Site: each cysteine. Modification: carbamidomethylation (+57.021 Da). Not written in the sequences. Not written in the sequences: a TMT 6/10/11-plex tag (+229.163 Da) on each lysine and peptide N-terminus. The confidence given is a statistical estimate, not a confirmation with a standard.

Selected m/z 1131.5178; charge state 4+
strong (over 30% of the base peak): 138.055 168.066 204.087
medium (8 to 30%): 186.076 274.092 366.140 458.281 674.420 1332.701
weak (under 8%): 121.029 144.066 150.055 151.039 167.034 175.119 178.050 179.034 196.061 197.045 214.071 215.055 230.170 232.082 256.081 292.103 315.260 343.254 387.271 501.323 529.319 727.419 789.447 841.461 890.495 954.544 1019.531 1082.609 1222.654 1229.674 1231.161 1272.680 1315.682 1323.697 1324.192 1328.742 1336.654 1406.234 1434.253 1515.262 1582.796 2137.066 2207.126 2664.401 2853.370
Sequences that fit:
  LDAPTNLQFVNETDSTVLVR carrying about 2061 Da of N-glycan of unsettled composition, taking the precursor as the M+1 isotope peak (0.90)
Assigned peaks: 138.055 is HexNAc fragment, 204.087 is HexNAc, 168.066 is HexNAc-2H2O, 366.140 is HexHexNAc, 186.076 is HexNAc-H2O, 458.281 is b2, 1332.701 is Y1(2+), 674.420 is y6, 529.319 is b3, 144.066 is HexNAc fragment, 1231.161 is Y0(2+), 175.119 is y1, 841.461 is b6, 954.544 is b7, 1082.609 is b8, 230.170 is intact tag, 890.495 is y8, 387.271 is y3, 343.254 is b1, 315.260 is a1, 2664.401 is Y1, 1328.742 is b10, 1434.253 is Y2(2+), 789.447 is y7, 1229.674 is b9, 727.419 is b5, 1515.262 is Y3(2+), 501.323 is a3, 1019.531 is y9

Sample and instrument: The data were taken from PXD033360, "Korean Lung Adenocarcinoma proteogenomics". The material is from Homo sapiens. Sample conditions: material: lung tissue; clinical group: never-smoker lung adenocarcinoma without EGFR or ALK alteration; extract: tryptic peptides, high-pH reversed-phase fraction, global proteome; fraction: 4. Cleavage enzyme: trypsin. Instrument used: Q Exactive. Fragmentation used: HCD.